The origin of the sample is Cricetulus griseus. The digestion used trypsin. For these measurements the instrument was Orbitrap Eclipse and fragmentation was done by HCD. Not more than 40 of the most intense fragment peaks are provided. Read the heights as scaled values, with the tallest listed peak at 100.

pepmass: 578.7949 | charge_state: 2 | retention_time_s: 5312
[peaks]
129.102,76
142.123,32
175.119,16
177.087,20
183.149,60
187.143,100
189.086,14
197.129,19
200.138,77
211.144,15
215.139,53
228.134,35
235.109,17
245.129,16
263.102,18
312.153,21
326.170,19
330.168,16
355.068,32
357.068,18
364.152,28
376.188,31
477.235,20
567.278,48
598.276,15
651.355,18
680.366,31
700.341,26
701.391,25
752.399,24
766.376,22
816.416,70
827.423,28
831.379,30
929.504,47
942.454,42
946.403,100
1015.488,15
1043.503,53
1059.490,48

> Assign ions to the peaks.
y2 at 177.087 | y5 at 567.278 | y6 at 680.366 | y7 at 827.423 | y8 at 942.454 | y9 at 1043.503 | b2 at 215.139 | b3 at 330.168 | b4 at 477.235 | b2-H2O at 197.129 | b3-H2O at 312.153 | b6-NH3 at 701.391 | a2 at 187.143 | int(TDF) at 364.152 | int(DFI) at 376.188

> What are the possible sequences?
ITDFIKFDTG
Certainty: 99%
Close rivals: nothing close

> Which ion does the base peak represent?
m/z 187.143 is a2: the first 2 residues (IT), charge 1+, minus CO.

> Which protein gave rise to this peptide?
Small ribosomal subunit protein eS4 (RPS4, P47961), residues 169 to 178 (other genes whose proteins hold it: 3).

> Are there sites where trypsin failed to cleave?
Yes, 1: after K6.

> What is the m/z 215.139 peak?
The peak at m/z 215.139 is the ion b2, which here means the first 2 residues (IT), charge 1+.